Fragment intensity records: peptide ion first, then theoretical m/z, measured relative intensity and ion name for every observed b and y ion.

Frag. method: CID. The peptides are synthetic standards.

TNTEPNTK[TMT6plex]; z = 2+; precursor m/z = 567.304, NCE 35
-----
(216.0979, 6) b2
(317.1456, 4) b3
(344.7132, 11) y4(2+)
(376.2757, 6) y1
(409.2345, 2) y5(2+)
(446.1881, 36) b4
(459.7583, 5) y6(2+)
(477.3234, 3) y2
(516.7798, 1) y7(2+)
(591.3663, 1) y3
(688.4191, 100) y4
(758.3315, 2) b7
(817.4617, 5) y5
(918.5094, 7) y6
-----

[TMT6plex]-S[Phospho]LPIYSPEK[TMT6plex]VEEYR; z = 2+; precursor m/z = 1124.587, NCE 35
-----
(338.1823, 16) y2
(397.1686, 8) b1
(467.2249, 17) y3
(510.2526, 10) b2
(591.3218, 4) y7(2+)
(596.2675, 18) y4
(607.3054, 6) b3
(639.8482, 3) y8(2+)
(683.3642, 11) y9(2+)
(695.3359, 25) y5
(720.3895, 21) b4
(764.8959, 11) y10(2+)
(777.4227, 10) b9(2+)
(821.4379, 9) y11(2+)
(826.9569, 14) b10(2+)
(869.9643, 27) y12(2+)
(883.4528, 43) b5
(891.4781, 25) b11(2+)
(926.5063, 81) y13(2+)
(955.9995, 15) b12(2+)
(970.4848, 24) b6
(1037.5311, 45) b13(2+)
(1052.5938, 77) y6
(1067.5376, 76) b7
(1181.6364, 8) y7
(1196.5802, 18) b8
(1278.6891, 84) y8
(1365.7212, 67) y9
(1528.7845, 37) y10
(1553.8380, 13) b9
(1641.8685, 8) y11
(1652.9065, 5) b10
(1738.9213, 100) y12
(1781.9491, 6) b11
(1852.0054, 25) y13
(1910.9917, 10) b12
-----

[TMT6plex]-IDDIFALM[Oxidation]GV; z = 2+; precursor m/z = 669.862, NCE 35
-----
(322.1431, 17) y3
(343.2543, 1) b1
(435.2272, 10) y4
(506.2643, 14) y5
(573.3082, 2) b3
(653.3327, 100) y6
(686.3922, 15) b4
(833.4606, 24) b5
(904.4977, 32) b6
(1017.5818, 39) b7
(1164.6172, 2) b8
-----

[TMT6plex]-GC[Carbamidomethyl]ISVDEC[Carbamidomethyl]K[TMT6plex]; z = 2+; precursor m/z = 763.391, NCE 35
-----
(287.1917, 4) b1
(376.2757, 18) y1
(447.2223, 24) b2
(536.3064, 27) y2
(560.3064, 19) b3
(620.2992, 2) y8(2+)
(647.3384, 37) b4
(665.3490, 96) y3
(746.4068, 22) b5
(780.3759, 27) y4
(861.4338, 100) b6
(879.4443, 15) y5
(966.4764, 45) y6
(990.4764, 19) b7
(1079.5604, 11) y7
(1150.5070, 7) b8
(1239.5911, 6) y8
-----

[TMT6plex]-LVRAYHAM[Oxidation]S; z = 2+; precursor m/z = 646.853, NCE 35
-----
(253.0853, 3) y2
(324.1224, 2) y3
(343.2543, 6) b1
(416.7657, 2) b5(2+)
(442.3227, 5) b2
(461.1813, 6) y4
(475.7293, 2) y8(2+)
(485.2952, 39) b6(2+)
(520.8138, 56) b7(2+)
(594.3315, 100) b8(2+)
(598.4238, 15) b3
(624.2446, 37) y5
(669.4609, 3) b4
(695.2817, 4) y6
(832.5242, 11) b5
(851.3829, 4) y7
(950.4512, 5) y8
(969.5831, 10) b6
(1040.6202, 6) b7
-----

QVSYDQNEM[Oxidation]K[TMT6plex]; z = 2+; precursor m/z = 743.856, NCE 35
-----
(228.1343, 7) b2
(315.1663, 3) b3
(376.2757, 63) y1
(447.7313, 10) y5(2+)
(478.2296, 4) b4
(505.2447, 34) y6(2+)
(523.3112, 74) y2
(586.7764, 28) y7(2+)
(593.2566, 20) b5
(630.2924, 96) y8(2+)
(652.3537, 57) y3
(679.8266, 43) y9(2+)
(721.3151, 100) b6
(766.3967, 70) y4
(835.3581, 5) b7
(894.4553, 40) y5
(964.4007, 3) b8
(1009.4822, 55) y6
(1111.4360, 12) b9
(1172.5455, 26) y7
(1259.5775, 38) y8
-----

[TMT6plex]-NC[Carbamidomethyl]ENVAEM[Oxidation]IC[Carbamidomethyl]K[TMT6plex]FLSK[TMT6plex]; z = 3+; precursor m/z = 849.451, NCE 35
-----
(376.2757, 100) y1
(463.3078, 100) y2
(747.3293, 100) b4
(1046.4774, 100) b7
-----

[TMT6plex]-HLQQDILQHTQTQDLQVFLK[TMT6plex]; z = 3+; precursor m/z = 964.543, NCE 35
-----
(304.6895, 2) b3(2+)
(367.2291, 12) b1
(368.2520, 2) y4(2+)
(368.7188, 1) b4(2+)
(376.2757, 41) y1
(426.2323, 19) b5(2+)
(480.3132, 12) b2
(482.7743, 10) b6(2+)
(488.8233, 2) y6(2+)
(489.3598, 29) y2
(539.3163, 9) b7(2+)
(603.3456, 6) b8(2+)
(608.3718, 12) b3
(610.3660, 2) y8(2+)
(636.4282, 100) y3
(660.8899, 2) y9(2+)
(671.8751, 26) b9(2+)
(722.3989, 35) b10(2+)
(735.4966, 80) y4
(736.4304, 40) b4
(775.4430, 1) y11(2+)
(786.4282, 46) b11(2+)
(836.9520, 27) b12(2+)
(843.9725, 44) y12(2+)
(851.4573, 87) b5
(863.5552, 58) y5
(900.9813, 32) b13(2+)
(908.0018, 5) y13(2+)
(976.6393, 59) y6
(1015.0369, 65) b15(2+)
(1021.0858, 28) y15(2+)
(1077.6254, 42) b7
(1078.5992, 79) y16(2+)
(1091.6663, 40) y7
(1128.6003, 79) b17(2+)
(1142.6285, 3) y17(2+)
(1202.1345, 55) b18(2+)
(1205.6840, 73) b8
(1206.6578, 54) y18(2+)
(1219.7247, 22) y8
(1258.6766, 37) b19(2+)
(1263.1998, 15) y19(2+)
(1320.7725, 35) y9
(1342.7429, 18) b9
(1443.7905, 6) b10
(1448.8311, 18) y10
(1549.8788, 16) y11
(1571.8491, 2) b11
(1672.8969, 1) b12
(1686.9376, 4) y12
-----

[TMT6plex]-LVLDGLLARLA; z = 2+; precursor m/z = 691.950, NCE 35
-----
(343.2543, 14) b1
(414.7505, 3) y8(2+)
(430.2773, 1) y4
(442.3227, 18) b2
(543.3613, 2) y5
(555.4067, 12) b3
(590.8844, 27) b9(2+)
(647.4265, 17) b10(2+)
(656.4454, 14) y6
(670.4337, 91) b4
(713.4669, 100) y7
(727.4551, 4) b5
(828.4938, 20) y8
(840.5392, 9) b6
(941.5778, 14) y9
(953.6233, 5) b7
(1024.6604, 3) b8
(1040.6462, 12) y10
-----

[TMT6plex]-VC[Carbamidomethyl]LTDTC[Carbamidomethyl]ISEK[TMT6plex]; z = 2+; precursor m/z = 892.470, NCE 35
-----
(329.2386, 13) b1
(376.2757, 26) y1
(489.2693, 21) b2
(505.3183, 8) y2
(591.7973, 2) y8(2+)
(592.3503, 37) y3
(602.3533, 16) b3
(703.4010, 11) b4
(705.4344, 13) y4
(818.4280, 100) b5
(865.4651, 16) y5
(919.4756, 6) b6
(966.5128, 96) y6
(1079.5062, 12) b7
(1081.5397, 22) y7
(1182.5874, 26) y8
(1192.5903, 16) b8
(1279.6224, 5) b9
(1295.6714, 14) y9
(1408.6649, 14) b10
(1455.7020, 28) y10
-----

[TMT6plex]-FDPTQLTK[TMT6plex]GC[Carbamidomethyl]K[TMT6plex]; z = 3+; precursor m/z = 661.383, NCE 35
-----
(376.2757, 7) y1
(377.2386, 6) b1
(475.7965, 3) y4(2+)
(492.2656, 71) b2
(526.3204, 8) y5(2+)
(536.3064, 2) y2
(582.8624, 5) y6(2+)
(593.3278, 12) y3
(646.8917, 13) y7(2+)
(695.4108, 8) b8(2+)
(697.4155, 1) y8(2+)
(723.9215, 6) b9(2+)
(745.9419, 100) y9(2+)
(803.9368, 13) b10(2+)
(818.4246, 3) b5
(931.5087, 2) b6
(950.5858, 2) y4
(1032.5563, 1) b7
(1051.6334, 2) y5
(1164.7175, 3) y6
-----

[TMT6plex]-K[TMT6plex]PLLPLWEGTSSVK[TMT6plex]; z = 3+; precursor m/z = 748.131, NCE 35
-----
(294.2177, 4) b1(2+)
(342.7441, 1) b2(2+)
(375.7316, 2) y5(2+)
(376.2757, 45) y1
(399.2861, 15) b3(2+)
(455.8281, 71) b4(2+)
(468.7636, 1) y7(2+)
(475.3441, 34) y2
(504.3545, 14) b5(2+)
(560.8965, 68) b6(2+)
(561.8033, 42) y8(2+)
(562.3762, 52) y3
(587.4281, 28) b1
(649.4082, 53) y4
(653.9362, 45) b7(2+)
(666.8717, 16) y10(2+)
(684.4809, 2) b2
(718.4575, 100) b8(2+)
(723.4137, 3) y11(2+)
(750.4559, 2) y5
(797.5649, 72) b3
(807.4774, 85) y6
(828.4821, 6) y13(2+)
(841.0081, 31) b11(2+)
(884.5241, 20) b12(2+)
(910.6490, 56) b4
(934.0583, 15) b13(2+)
(936.5200, 43) y7
(1007.7018, 4) b5
(1120.7858, 18) b6
(1122.5992, 21) y8
(1235.6833, 3) y9
(1306.8651, 5) b7
(1332.7361, 19) y10
(1435.9077, 3) b8
(1655.9570, 2) y13
-----

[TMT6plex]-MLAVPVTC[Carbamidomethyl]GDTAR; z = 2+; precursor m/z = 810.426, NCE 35
-----
(347.2037, 12) y3
(361.2107, 20) b1
(474.2948, 23) b2
(519.2521, 1) y5
(545.3318, 71) b3
(630.3243, 2) y12(2+)
(644.4003, 68) b4
(679.2828, 4) y6
(741.4531, 2) b5
(780.3305, 10) y7
(840.5215, 4) b6
(879.3989, 2) y8
(941.5692, 3) b7
(976.4517, 100) y9
(1075.5200, 19) y10
(1101.5997, 1) b8
(1146.5571, 19) y11
(1158.6212, 1) b9
(1259.6412, 16) y12
(1273.6482, 11) b10
(1374.6959, 1) b11
(1445.7330, 3) b12
-----